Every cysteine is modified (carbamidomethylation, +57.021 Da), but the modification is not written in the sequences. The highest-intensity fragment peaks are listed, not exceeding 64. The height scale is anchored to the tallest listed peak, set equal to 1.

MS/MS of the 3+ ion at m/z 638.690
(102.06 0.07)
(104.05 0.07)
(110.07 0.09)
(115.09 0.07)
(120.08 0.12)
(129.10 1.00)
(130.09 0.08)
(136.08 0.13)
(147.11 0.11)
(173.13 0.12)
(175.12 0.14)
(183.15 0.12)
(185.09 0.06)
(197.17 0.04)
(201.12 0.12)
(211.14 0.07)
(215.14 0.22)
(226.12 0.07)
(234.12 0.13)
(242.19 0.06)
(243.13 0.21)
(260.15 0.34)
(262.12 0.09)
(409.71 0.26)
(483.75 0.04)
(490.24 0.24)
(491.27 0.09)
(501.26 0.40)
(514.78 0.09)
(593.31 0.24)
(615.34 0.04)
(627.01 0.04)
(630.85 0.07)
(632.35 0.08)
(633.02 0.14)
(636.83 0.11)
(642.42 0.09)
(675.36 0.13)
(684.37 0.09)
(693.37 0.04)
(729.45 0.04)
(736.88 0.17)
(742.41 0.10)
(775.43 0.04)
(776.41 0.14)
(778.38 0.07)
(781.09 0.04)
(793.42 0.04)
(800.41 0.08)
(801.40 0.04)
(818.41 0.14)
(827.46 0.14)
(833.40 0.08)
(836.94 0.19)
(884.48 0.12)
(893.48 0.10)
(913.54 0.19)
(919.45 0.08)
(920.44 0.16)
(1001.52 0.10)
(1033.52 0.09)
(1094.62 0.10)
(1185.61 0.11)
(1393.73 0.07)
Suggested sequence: KLSLSLSPSPQTGKPSMR
Probability: 99%
Elemental formula: C82H144N24O26S | Theoretical neutral mass: 1913.0404 Da | Share of listed intensity explained: 33% | Bond coverage: 12 of 17 | Protein: Sperm-associated antigen 5 (SPAG5, Q96R06) | Organism: Homo sapiens | Order not fixed by the main ion series: P8-S9, P10-Q11, G13-K14, P15-M17
Annotated peaks:
  175.12 y1
  490.24 y4
  675.36 y6
  776.41 y7
  1001.52 y9
  501.26 y9^2
  1185.61 y11
  593.31 y11^2
  636.83 y12^2
  693.37 y13^2
  736.88 y14^2
  793.42 y15^2
  836.94 y16^2
  893.48 y17^2
  242.19 b2
  642.42 b6
  729.45 b7
  913.54 b9
  884.48 y17-H2O^2
  104.05 imm(M)

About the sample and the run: Material from Homo sapiens was analysed. Enzyme used for proteolysis: trypsin. Fragment ions were generated by HCD.